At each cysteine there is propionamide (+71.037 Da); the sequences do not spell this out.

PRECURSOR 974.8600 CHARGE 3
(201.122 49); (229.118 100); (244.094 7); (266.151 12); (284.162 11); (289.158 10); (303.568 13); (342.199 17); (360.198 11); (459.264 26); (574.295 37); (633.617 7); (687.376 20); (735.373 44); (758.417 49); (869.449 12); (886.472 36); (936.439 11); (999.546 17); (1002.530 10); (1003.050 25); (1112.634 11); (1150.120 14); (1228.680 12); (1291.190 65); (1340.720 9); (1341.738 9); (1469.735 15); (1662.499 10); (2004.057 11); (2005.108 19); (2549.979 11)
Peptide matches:
1) DLIPSVFFPHSQTLIDLLQALDVANR: 0.99
Theoretical neutral mass: 2921.5651 Da; Precursor mass error: -2.4 ppm; Explained intensity: 79%; Backbone bonds with an ion: 13 of 25; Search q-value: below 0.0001; Taxon: Bos taurus; Measured neutral mass: 2921.558 Da; Residues whose order the peaks leave open: D1-L2, P4-F8, P9-T13, L14-D16, N25-R26
Peak assignments: 229.118 [b2+]; 1291.190 [y23++]; 201.122 [a2+]; 758.417 [y7+]; 735.373 [b13++]; 574.295 [y5+]; 886.472 [y8+]; 459.264 [y4+]; 687.376 [y6+]; 999.546 [y9+]; 342.199 [b3+]; 1469.735 [b13+]; 266.151 [int PSV-H2O]; 869.449 [y8-NH3+]; 360.198 [y3+]; 284.162 [int PSV]; 2004.057 [y18+]; 1112.634 [y10+]; 1002.530 [y18++]; 289.158 [y2+]

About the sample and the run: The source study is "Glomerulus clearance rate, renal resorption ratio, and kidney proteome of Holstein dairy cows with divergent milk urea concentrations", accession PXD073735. Organism of origin: Bos taurus. Conditions of this sample: strain: German Holstein; material: kidney cortex and medulla; medium: total mixed ration, 15% crude protein. Digested with trypsin. MS instrument: Q Exactive HF.